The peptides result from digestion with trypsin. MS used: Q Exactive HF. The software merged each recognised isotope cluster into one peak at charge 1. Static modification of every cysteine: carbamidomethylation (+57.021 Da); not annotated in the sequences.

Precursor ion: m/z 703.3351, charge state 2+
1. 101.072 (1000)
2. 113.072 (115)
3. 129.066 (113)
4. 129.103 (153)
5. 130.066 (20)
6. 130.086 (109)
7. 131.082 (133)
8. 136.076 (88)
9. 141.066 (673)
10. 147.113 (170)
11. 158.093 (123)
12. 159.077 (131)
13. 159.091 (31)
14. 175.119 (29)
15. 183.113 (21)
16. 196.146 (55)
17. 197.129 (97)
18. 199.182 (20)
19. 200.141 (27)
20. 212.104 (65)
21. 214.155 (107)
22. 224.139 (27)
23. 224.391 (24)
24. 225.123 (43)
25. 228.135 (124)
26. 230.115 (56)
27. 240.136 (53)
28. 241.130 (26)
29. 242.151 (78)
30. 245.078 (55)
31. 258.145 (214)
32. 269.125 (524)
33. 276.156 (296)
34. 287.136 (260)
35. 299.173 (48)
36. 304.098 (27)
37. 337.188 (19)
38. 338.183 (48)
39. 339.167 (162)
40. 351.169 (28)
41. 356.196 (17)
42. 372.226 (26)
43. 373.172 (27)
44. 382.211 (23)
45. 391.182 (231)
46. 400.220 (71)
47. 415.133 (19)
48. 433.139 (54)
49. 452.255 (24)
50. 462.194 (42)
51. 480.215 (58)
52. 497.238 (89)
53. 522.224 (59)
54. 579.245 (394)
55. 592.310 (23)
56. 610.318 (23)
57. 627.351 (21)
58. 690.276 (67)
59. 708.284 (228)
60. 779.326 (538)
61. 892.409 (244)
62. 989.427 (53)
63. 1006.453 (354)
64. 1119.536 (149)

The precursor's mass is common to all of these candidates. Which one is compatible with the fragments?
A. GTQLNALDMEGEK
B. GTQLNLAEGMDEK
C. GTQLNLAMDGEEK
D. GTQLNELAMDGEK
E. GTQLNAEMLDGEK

The answer is B, GTQLNLAEGMDEK. The number of matched b and y ions is 9 for A, 14 for B, 11 for C, 9 for D and 8 for E.

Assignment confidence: 0.99
Assigned peaks:
101.07	Imm-Q
129.10	y1-H2O+
130.09	y1-NH3+
131.08	a2+
141.07	b2-H2O+
147.11	y1+
159.08	b2+
200.14	int LN-CO
212.10	int TQ-H2O
214.16	int QL-CO
228.14	int LN
230.12	int TQ
242.15	int QL
245.08	int DE
258.15	y2-H2O+
269.13	b3-H2O+
276.16	y2+
287.14	b3+
299.17	int NLA
304.10	int GMD
356.20	int QLN
372.23	a4+
373.17	y3-H2O+
382.21	b4-H2O+
391.18	y3+
400.22	b4+
433.14	int EGMD
497.24	b5-NH3+
522.22	y4+
579.25	y5+
610.32	b6-NH3+
627.35	b6+
690.28	y6-H2O+
708.28	y6+
779.33	y7+
892.41	y8+
989.43	y9-NH3+
1006.45	y9+
1119.54	y10+